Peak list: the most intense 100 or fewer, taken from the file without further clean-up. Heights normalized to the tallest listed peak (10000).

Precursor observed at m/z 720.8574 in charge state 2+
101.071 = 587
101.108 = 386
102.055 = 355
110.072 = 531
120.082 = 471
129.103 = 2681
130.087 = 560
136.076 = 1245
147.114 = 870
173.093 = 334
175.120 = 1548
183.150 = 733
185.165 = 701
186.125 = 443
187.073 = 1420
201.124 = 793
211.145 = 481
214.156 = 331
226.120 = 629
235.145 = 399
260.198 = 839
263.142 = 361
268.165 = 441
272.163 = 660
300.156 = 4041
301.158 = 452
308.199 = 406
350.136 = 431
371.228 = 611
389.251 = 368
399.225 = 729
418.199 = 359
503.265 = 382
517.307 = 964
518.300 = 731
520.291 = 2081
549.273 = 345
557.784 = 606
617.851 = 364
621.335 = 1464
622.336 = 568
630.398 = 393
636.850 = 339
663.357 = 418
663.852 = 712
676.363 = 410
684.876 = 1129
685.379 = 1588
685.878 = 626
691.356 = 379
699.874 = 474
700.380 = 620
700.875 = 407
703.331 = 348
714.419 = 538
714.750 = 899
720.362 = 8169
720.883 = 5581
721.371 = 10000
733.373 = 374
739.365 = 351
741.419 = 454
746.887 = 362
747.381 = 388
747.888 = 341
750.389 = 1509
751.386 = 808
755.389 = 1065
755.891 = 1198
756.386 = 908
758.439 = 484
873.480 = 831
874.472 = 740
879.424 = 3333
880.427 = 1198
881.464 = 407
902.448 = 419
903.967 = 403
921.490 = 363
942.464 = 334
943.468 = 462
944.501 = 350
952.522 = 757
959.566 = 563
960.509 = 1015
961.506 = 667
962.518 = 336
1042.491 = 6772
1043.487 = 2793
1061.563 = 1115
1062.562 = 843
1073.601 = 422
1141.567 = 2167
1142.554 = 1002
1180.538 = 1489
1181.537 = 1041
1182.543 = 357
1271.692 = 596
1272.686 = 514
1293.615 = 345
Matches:
* GEIVYEETPTFR, probability 99%
Formula: C65H97N15O22 | Monoisotopic mass: 1439.6933 Da | Mass error: +4.8 ppm | Matched intensity: 32% | Bond coverage: 8 of 11 | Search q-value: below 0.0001 | Species: Acididesulfobacillus acetoxydans
Peak annotations: y1 at 175.12 | y4 at 520.29 | y5 at 621.34 | y6 at 750.39 | y7 at 879.42 | y8 at 1042.49 | y9 at 1141.57 | b2 at 187.07 | b3 at 300.16 | b4 at 399.23 | y4-NH3 at 503.27 | a3 at 272.16 | imm E at 102.06 | imm F at 120.08 | imm Y at 136.08 | b3 iso1 at 301.16 | y5 iso1 at 622.34 | y6 iso1 at 751.39 | y7 iso1 at 880.43 | y8 iso1 at 1043.49
Apparently also in the isolation window: KLEGSDKPQMPIGQPPLTSDQIQTIR [z=4] - b3 at 371.23 | y3 at 389.25 | y5 at 630.40 | y7 at 873.48 | y8 at 960.51 | y9 at 1061.56 | y11 at 1271.69

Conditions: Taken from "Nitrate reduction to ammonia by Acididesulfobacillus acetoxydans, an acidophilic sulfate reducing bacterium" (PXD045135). The sample was obtained from Acididesulfobacillus acetoxydans. Recorded for this sample: strain: DSM 29876; material: cells; medium: anoxic basal medium with glycerol and yeast extract; time: mid-exponential phase; treatment: nitrate as electron acceptor (20 mM nitrate). Enzyme used for proteolysis: trypsin. Fragmentation: HCD; instrument: Orbitrap Exploris 480.